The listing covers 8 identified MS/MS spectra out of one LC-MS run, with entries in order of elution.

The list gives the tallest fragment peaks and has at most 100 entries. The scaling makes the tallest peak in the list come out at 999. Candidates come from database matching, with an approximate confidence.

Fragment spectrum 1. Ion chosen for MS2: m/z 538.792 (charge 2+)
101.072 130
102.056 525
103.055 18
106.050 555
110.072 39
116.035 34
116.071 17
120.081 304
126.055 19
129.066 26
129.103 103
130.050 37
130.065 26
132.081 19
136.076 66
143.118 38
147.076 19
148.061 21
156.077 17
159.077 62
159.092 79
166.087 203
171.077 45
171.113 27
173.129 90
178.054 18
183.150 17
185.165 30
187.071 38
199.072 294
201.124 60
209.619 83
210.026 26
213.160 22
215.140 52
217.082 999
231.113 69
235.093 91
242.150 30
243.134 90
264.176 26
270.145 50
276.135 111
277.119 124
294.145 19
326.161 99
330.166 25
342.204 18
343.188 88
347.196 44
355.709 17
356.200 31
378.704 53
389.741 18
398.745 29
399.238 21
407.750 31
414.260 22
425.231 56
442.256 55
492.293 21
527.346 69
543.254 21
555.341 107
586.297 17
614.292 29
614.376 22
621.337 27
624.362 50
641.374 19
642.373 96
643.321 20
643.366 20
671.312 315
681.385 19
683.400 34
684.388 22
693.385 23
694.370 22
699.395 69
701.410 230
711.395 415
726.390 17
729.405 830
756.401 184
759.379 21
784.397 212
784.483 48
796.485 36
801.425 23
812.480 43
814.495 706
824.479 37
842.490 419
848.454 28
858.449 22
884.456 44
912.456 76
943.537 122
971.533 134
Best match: WRVISSIES
Confidence: confident
Calculated monoisotopic mass: 1075.5662 Da; Neutral mass: 1075.569 Da; Order not fixed by the main ion series: W1-R2
Matched peaks: 102.056 -> E immonium, 106.050 -> y1, 159.092 -> W immonium, 173.129 -> IS-CO internal, 185.165 -> VI-CO internal, 201.124 -> IS internal, 213.160 -> VI internal, 215.140 -> IE-CO internal, 217.082 -> y2-H2O, 235.093 -> y2, 243.134 -> IE internal, 326.161 -> b2-NH3, 330.166 -> y3-H2O, 343.188 -> b2, 356.200 -> b6-H2O++, 414.260 -> a3, 425.231 -> b3-NH3, 442.256 -> b3, 527.346 -> a4, 555.341 -> b4, 614.376 -> a5, 624.362 -> b5-H2O, 642.373 -> b5, 701.410 -> a6, 711.395 -> b6-H2O, 729.405 -> b6, 814.495 -> a7, 824.479 -> b7-H2O, 842.490 -> b7, 943.537 -> a8, 971.533 -> b8

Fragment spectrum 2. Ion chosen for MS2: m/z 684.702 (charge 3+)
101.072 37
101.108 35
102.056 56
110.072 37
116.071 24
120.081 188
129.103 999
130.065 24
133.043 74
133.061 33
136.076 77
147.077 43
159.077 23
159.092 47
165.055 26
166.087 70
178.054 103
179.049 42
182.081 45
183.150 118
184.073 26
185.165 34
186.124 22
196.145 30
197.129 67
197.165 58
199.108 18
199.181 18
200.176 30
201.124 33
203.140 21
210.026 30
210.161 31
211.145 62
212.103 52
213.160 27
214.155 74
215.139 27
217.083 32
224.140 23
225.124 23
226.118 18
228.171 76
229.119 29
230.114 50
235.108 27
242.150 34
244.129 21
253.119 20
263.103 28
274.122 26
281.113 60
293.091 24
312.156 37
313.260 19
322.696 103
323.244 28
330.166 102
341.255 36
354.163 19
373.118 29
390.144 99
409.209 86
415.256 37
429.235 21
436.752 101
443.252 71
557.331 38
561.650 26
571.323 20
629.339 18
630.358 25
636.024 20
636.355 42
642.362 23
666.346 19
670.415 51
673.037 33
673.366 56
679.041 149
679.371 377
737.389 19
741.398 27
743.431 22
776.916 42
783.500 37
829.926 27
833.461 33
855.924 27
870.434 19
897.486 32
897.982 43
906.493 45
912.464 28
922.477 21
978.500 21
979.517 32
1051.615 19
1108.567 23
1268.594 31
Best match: KVITDILC[+57.0215]EGGKAASVKDF selected as M+1
Confidence: confident
Calculated monoisotopic mass: 2050.0769 Da; Neutral mass: 2051.084 Da (M+1 peak); Order not fixed by the main ion series: K1-V2, T4-D5, G10-K12, A14-V16
Matched peaks: 101.108 -> a1, 102.056 -> E immonium, 120.081 -> F immonium, 133.043 -> C(cam) immonium, 166.087 -> y1, 200.176 -> a2, 210.161 -> b2-H2O, 211.145 -> b2-NH3, 228.171 -> b2, 263.103 -> y2-H2O, 281.113 -> y2, 313.260 -> a3, 323.244 -> b3-H2O, 341.255 -> b3, 409.209 -> y3, 557.331 -> b5, 666.346 -> y6, 670.415 -> b6, 737.389 -> y7, 783.500 -> b7, 855.924 -> y16++, 912.464 -> y17++, 979.517 -> y10, 1108.567 -> y11, 1268.594 -> y12

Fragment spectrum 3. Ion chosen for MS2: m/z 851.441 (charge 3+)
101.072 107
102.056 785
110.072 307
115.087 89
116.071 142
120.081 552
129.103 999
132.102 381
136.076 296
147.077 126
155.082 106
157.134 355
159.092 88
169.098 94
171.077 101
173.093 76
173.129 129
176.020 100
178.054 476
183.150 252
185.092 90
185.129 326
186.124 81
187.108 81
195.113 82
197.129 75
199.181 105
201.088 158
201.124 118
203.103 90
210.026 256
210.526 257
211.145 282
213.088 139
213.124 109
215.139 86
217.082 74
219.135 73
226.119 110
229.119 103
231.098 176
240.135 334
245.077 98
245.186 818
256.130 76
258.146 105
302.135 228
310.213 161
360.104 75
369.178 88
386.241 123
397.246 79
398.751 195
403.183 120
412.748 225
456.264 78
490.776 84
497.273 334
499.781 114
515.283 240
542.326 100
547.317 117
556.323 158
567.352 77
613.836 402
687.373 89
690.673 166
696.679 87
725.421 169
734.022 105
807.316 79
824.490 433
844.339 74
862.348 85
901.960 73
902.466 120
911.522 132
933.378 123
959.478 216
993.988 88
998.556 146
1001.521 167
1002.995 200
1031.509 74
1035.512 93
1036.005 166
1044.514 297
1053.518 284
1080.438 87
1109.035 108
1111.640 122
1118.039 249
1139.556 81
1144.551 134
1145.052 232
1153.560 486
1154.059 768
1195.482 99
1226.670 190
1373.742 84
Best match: KEKEPLVSSIDFGKDEDSTEALI selected as M+2
Confidence: fairly confident
Calculated monoisotopic mass: 2549.2748 Da; Neutral mass: 2551.301 Da (M+2 peak); Order not fixed by the main ion series: K1-E2, P5-L6, G13-E16
Matched peaks: 102.056 -> E immonium, 120.081 -> F immonium, 132.102 -> y1, 157.134 -> AL-CO internal, 169.098 -> VS-H2O internal, 173.093 -> EA-CO internal, 173.129 -> SI-CO internal, 183.150 -> PL-CO internal, 185.129 -> AL internal, 186.124 -> GK internal, 187.108 -> VS internal, 201.088 -> EA internal, 201.124 -> SI internal, 203.103 -> TE-CO internal, 211.145 -> PL internal, 213.088 -> TE-H2O internal, 217.082 -> DE-CO internal, 229.119 -> ID internal, 231.098 -> TE internal, 240.135 -> b2-H2O, 245.077 -> DE internal, 245.186 -> y2, 258.146 -> b2, 302.135 -> TEA internal, 310.213 -> PLV internal, 360.104 -> DED internal, 386.241 -> b3, 397.246 -> PLVS internal, 403.183 -> SSID internal, 412.748 -> b7++, 456.264 -> b8++, 490.776 -> b9-H2O++, 497.273 -> b4-H2O, 499.781 -> b9++, 515.283 -> b4, 547.317 -> b10-H2O++, 556.323 -> b10++, 613.836 -> b11++, 687.373 -> b12++, 725.421 -> b6, 824.490 -> b7, 901.960 -> b16++, 902.466 -> b16++ isotope, 911.522 -> b8, 959.478 -> b17++, 993.988 -> b18-H2O++, 998.556 -> b9, 1002.995 -> b18++, 1044.514 -> b19-H2O++, 1053.518 -> b19++, 1109.035 -> b20-H2O++, 1111.640 -> b10, 1118.039 -> b20++, 1144.551 -> b21-H2O++, 1145.052 -> b21-NH3++, 1153.560 -> b21++, 1154.059 -> b21++ isotope, 1226.670 -> b11, 1373.742 -> b12

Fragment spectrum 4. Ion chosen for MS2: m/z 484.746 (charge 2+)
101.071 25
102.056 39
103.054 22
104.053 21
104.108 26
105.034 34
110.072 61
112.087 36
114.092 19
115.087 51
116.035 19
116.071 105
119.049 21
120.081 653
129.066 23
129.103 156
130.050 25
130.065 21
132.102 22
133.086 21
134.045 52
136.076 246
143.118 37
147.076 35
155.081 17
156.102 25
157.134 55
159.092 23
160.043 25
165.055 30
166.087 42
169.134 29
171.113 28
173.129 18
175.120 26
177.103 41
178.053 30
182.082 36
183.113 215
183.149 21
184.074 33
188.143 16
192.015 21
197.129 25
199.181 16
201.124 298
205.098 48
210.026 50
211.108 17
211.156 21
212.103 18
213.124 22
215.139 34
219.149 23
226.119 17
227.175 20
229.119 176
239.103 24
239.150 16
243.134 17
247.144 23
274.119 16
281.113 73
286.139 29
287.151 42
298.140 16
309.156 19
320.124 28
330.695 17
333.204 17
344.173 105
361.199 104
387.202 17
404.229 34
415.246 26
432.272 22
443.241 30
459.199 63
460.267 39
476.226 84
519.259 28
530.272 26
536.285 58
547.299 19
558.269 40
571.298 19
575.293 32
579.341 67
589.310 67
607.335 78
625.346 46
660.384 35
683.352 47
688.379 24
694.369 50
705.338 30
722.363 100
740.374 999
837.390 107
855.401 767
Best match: IDGFRVFD
Confidence: confident
Calculated monoisotopic mass: 967.4763 Da; Neutral mass: 967.477 Da; Order not fixed by the main ion series: none
Matched peaks: 112.087 -> R-NH3 immonium, 116.035 -> y1-H2O, 120.081 -> F immonium, 134.045 -> y1, 177.103 -> GF-CO internal, 201.124 -> a2, 205.098 -> GF internal, 211.108 -> b2-H2O, 219.149 -> VF-CO internal, 229.119 -> b2, 247.144 -> VF internal, 281.113 -> y2, 286.139 -> b3, 320.124 -> DGF internal, 361.199 -> GFR internal, 460.267 -> GFRV internal, 476.226 -> DGFR internal, 519.259 -> y4-NH3, 536.285 -> y4, 571.298 -> b5-H2O, 589.310 -> b5, 660.384 -> a6, 683.352 -> y5, 688.379 -> b6, 722.363 -> y6-H2O, 740.374 -> y6, 837.390 -> y7-H2O, 855.401 -> y7

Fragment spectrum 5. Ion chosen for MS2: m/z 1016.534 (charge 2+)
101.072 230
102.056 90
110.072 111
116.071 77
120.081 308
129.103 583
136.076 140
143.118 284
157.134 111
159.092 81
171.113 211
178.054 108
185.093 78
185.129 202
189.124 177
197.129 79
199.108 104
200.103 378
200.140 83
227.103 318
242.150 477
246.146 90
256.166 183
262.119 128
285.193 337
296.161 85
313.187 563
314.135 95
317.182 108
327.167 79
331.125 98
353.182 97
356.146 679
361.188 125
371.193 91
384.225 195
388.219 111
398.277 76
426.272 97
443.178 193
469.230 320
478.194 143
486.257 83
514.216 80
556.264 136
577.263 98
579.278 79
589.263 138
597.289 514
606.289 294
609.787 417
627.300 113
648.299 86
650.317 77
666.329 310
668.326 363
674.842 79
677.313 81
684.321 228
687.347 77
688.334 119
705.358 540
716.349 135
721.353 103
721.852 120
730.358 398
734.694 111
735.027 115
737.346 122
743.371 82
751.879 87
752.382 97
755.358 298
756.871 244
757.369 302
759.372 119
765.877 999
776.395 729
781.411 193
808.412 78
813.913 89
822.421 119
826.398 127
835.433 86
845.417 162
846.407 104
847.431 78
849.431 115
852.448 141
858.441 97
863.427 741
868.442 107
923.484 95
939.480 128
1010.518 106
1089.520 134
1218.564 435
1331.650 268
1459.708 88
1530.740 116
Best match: KSENFVASPEELQALAAGIG selected as M+1
Confidence: fairly confident
Calculated monoisotopic mass: 2030.0320 Da; Species: Macrostomum lignano; Neutral mass: 2031.053 Da (M+1 peak); Order not fixed by the main ion series: K1-F5, P9-E10, I19-G20
Matched peaks: 101.072 -> Q immonium, 102.056 -> E immonium, 120.081 -> F immonium, 157.134 -> AL-CO internal, 171.113 -> y2-H2O, 185.093 -> SP internal, 185.129 -> AL internal, 189.124 -> y2, 199.108 -> b2-NH3, 200.103 -> QA internal, 227.103 -> PE internal, 242.150 -> LQ internal, 246.146 -> y3, 256.166 -> ALA internal, 262.119 -> NF internal, 313.187 -> LQA internal, 314.135 -> SPE internal, 317.182 -> y4, 327.167 -> b3-H2O, 331.125 -> SEN internal, 353.182 -> ELQ-H2O internal, 356.146 -> PEE internal, 361.188 -> NFV internal, 371.193 -> ELQ internal, 384.225 -> QALA internal, 388.219 -> y5, 426.272 -> LQAL internal, 443.178 -> SPEE internal, 469.230 -> PEEL internal, 478.194 -> SENF internal, 589.263 -> b5-NH3, 597.289 -> PEELQ internal, 606.289 -> b5, 609.787 -> b11++, 666.329 -> b12++, 668.326 -> PEELQA internal, 687.347 -> b6-H2O, 688.334 -> b6-NH3, 705.358 -> b6, 721.353 -> b13-H2O++, 721.852 -> b13-H2O++ isotope, 730.358 -> b13++, 756.871 -> b14-H2O++, 757.369 -> b14-NH3++, 759.372 -> b7-NH3, 765.877 -> b14++, 776.395 -> b7, 813.913 -> b15-NH3++, 822.421 -> b15++, 835.433 -> a8, 845.417 -> b8-H2O, 846.407 -> b8-NH3, 849.431 -> b16-NH3++, 863.427 -> b8, 1089.520 -> b10, 1218.564 -> b11, 1331.650 -> b12, 1459.708 -> b13, 1530.740 -> b14

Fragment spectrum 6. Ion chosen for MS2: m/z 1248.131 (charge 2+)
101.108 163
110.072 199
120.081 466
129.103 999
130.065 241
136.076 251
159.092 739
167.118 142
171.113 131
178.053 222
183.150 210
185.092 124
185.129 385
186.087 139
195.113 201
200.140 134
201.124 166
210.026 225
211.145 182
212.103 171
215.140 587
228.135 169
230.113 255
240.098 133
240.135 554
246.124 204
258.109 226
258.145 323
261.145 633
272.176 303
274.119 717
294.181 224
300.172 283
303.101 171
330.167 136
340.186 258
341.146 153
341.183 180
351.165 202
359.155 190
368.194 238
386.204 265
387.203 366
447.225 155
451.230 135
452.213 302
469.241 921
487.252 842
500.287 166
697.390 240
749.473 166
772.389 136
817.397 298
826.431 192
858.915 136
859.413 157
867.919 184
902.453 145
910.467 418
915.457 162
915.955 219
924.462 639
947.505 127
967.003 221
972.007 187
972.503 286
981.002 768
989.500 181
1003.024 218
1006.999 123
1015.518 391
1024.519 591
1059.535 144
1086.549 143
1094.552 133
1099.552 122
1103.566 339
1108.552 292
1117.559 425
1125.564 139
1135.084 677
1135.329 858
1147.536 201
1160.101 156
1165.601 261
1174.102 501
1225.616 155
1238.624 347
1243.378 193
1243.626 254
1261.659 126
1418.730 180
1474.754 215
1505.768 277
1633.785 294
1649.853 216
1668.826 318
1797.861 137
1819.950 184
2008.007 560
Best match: KEQTPIEYSGGRTADTIISWLE selected as M+1
Confidence: confident
Calculated monoisotopic mass: 2493.2387 Da; Neutral mass: 2494.247 Da (M+1 peak); Order not fixed by the main ion series: K1-E2, P5-I6, G10-D15
Matched peaks: 101.108 -> a1, 136.076 -> Y immonium, 159.092 -> W immonium, 183.150 -> PI-CO internal, 201.124 -> IS internal, 211.145 -> PI internal, 212.103 -> QT-H2O internal, 215.140 -> TI internal, 230.113 -> QT internal, 240.098 -> EQ-H2O internal, 240.135 -> b2-H2O, 246.124 -> SW-CO internal, 258.109 -> EQ internal, 258.145 -> b2, 261.145 -> y2, 272.176 -> WL-CO internal, 274.119 -> SW internal, 300.172 -> WL internal, 330.167 -> DTI internal, 340.186 -> PIE internal, 341.146 -> EQT-H2O internal, 359.155 -> EQT internal, 368.194 -> b3-H2O, 386.204 -> b3, 387.203 -> ISW internal, 447.225 -> y3, 469.241 -> b4-H2O, 487.252 -> b4, 500.287 -> IISW internal, 697.390 -> b6, 817.397 -> b15++, 826.431 -> b7, 858.915 -> b16-H2O++, 859.413 -> b16-NH3++, 867.919 -> b16++, 915.457 -> b17-H2O++, 915.955 -> b17-NH3++, 924.462 -> b17++, 972.007 -> b18-H2O++, 972.503 -> b18-H2O++ isotope, 981.002 -> b18++, 989.500 -> b8, 1015.518 -> b19-H2O++, 1024.519 -> b19++, 1108.552 -> b20-H2O++, 1117.559 -> b20++, 1174.102 -> b21++, 1238.624 -> prec-H2O++, 1418.730 -> y13, 1505.768 -> y14, 1633.785 -> b15, 1668.826 -> y15, 1797.861 -> y16, 2008.007 -> y18

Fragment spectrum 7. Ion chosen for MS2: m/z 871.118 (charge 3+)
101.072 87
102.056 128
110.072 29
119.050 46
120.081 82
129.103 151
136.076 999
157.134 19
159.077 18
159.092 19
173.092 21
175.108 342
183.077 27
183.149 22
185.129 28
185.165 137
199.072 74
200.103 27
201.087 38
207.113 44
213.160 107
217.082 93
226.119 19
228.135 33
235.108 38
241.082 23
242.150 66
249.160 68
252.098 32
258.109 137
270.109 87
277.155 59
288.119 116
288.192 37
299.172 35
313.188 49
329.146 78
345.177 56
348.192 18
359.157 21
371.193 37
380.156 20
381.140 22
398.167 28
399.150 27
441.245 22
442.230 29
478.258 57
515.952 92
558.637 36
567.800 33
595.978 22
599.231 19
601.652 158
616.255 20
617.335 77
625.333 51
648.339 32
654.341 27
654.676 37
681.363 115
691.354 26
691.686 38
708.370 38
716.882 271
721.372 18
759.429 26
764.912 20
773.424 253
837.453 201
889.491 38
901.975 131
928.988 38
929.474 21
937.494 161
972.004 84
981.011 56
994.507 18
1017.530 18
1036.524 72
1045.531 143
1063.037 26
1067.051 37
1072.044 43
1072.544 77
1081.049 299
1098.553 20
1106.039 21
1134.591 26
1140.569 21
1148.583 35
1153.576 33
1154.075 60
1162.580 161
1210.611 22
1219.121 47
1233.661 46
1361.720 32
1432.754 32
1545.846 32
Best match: KTDLRFQSSAVQALQEASEAYLVG
Confidence: confident
Calculated monoisotopic mass: 2610.3289 Da; Neutral mass: 2610.332 Da; Order not fixed by the main ion series: K1-D3, L4-Q7, S8-A10, V23-G24
Matched peaks: 101.072 -> Q immonium, 102.056 -> E immonium, 120.081 -> F immonium, 136.076 -> Y immonium, 157.134 -> AL-CO internal, 159.077 -> SA internal, 173.092 -> b3++, 175.108 -> y2, 183.077 -> EA-H2O internal, 185.129 -> AL internal, 185.165 -> LV-CO internal, 199.072 -> TD-H2O internal, 200.103 -> QA internal, 201.087 -> EA internal, 207.113 -> AY-CO internal, 213.160 -> LV internal, 217.082 -> TD internal, 228.135 -> VQ internal, 235.108 -> AY internal, 242.150 -> LQ internal, 249.160 -> YL-CO internal, 258.109 -> QE internal, 270.109 -> EAS-H2O internal, 277.155 -> YL internal, 288.119 -> EAS internal, 288.192 -> y3, 299.172 -> b5-NH3++, 313.188 -> QAL internal, 329.146 -> QEA internal, 345.177 -> b3, 348.192 -> AYL internal, 359.157 -> ASEA internal, 371.193 -> LQE internal, 441.245 -> QALQ internal, 442.230 -> ALQE internal, 567.800 -> b10++, 617.335 -> b11++, 681.363 -> b12++, 708.370 -> b13-NH3++, 716.882 -> b13++, 764.912 -> b14-NH3++, 773.424 -> b14++, 837.453 -> b15++, 889.491 -> b7, 901.975 -> b16++, 928.988 -> b17-NH3++, 937.494 -> b17++, 972.004 -> b18-H2O++, 981.011 -> b18++, 1036.524 -> b19-H2O++, 1045.531 -> b19++, 1072.044 -> b20-H2O++, 1072.544 -> b20-NH3++, 1081.049 -> b20++, 1134.591 -> b10, 1153.576 -> b21-H2O++, 1154.075 -> b21-NH3++, 1162.580 -> b21++, 1210.611 -> b22-NH3++, 1219.121 -> b22++, 1233.661 -> b11, 1361.720 -> b12, 1432.754 -> b13, 1545.846 -> b14

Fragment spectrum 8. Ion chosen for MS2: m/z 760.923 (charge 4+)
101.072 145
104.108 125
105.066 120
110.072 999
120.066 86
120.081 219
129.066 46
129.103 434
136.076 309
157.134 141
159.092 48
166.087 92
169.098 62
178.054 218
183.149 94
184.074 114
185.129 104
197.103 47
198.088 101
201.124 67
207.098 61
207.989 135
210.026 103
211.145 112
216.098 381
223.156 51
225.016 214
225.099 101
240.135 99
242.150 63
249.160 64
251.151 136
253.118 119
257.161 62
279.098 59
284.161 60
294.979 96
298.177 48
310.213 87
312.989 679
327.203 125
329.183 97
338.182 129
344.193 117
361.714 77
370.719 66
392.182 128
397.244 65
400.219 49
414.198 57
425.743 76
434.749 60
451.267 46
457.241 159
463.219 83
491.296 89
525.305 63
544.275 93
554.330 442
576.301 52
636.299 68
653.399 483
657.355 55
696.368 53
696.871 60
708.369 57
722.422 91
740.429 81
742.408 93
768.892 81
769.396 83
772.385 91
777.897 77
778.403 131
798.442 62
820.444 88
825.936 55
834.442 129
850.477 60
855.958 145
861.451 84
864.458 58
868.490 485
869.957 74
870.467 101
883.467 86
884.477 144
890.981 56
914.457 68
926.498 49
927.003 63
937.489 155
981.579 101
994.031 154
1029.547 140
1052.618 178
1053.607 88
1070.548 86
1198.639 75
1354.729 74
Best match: KQSPLVSQLALYDIQGVKGVAADLSHIST selected as M+2
Confidence: confident
Calculated monoisotopic mass: 3037.6448 Da; Neutral mass: 3039.663 Da (M+2 peak); Order not fixed by the main ion series: K1-Q2, P4-L5, I14-Q15, G16-V17, G19-V20, H26-I27
Matched peaks: 101.072 -> Q immonium, 110.072 -> H immonium, 120.066 -> y1, 136.076 -> Y immonium, 157.134 -> LA-CO internal, 183.149 -> PL-CO internal, 185.129 -> LA internal, 197.103 -> SH-CO internal, 198.088 -> QS-H2O internal, 201.124 -> LS internal, 207.098 -> y2, 211.145 -> PL internal, 216.098 -> QS internal, 223.156 -> HI-CO internal, 225.099 -> SH internal, 240.135 -> b2-NH3, 242.150 -> QL internal, 251.151 -> HI internal, 257.161 -> b2, 279.098 -> YD internal, 298.177 -> SPL internal, 310.213 -> PLV internal, 327.203 -> b6++, 329.183 -> y6++, 338.182 -> LSH internal, 344.193 -> b3, 361.714 -> b7-H2O++, 370.719 -> b7++, 392.182 -> LYD internal, 397.244 -> SPLV internal, 400.219 -> y12+++, 414.198 -> DIQG internal, 425.743 -> b8-H2O++, 434.749 -> b8++, 451.267 -> LSHI internal, 457.241 -> y4, 463.219 -> ALYD internal, 491.296 -> b9++, 525.305 -> PLVSQ internal, 544.275 -> y5, 554.330 -> b5, 653.399 -> b6, 657.355 -> y6, 722.422 -> b7-H2O, 740.429 -> b7, 772.385 -> y7, 798.442 -> y16++, 850.477 -> b8-H2O, 855.958 -> y17++, 868.490 -> b8, 914.457 -> y9, 937.489 -> y18++, 981.579 -> b9, 994.031 -> y19++, 1029.547 -> y20++, 1052.618 -> b10, 1070.548 -> y11, 1198.639 -> y12, 1354.729 -> y14

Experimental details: The material is from Macrostomum lignano. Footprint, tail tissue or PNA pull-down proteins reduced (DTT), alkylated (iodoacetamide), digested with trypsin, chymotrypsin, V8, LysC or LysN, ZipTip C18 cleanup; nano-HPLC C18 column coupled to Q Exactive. The sample: strain: DV1; material: tail tissue; extract: deglycosylated. Digestion: Lys-N. Precursors were fragmented using HCD; instrument: Q Exactive.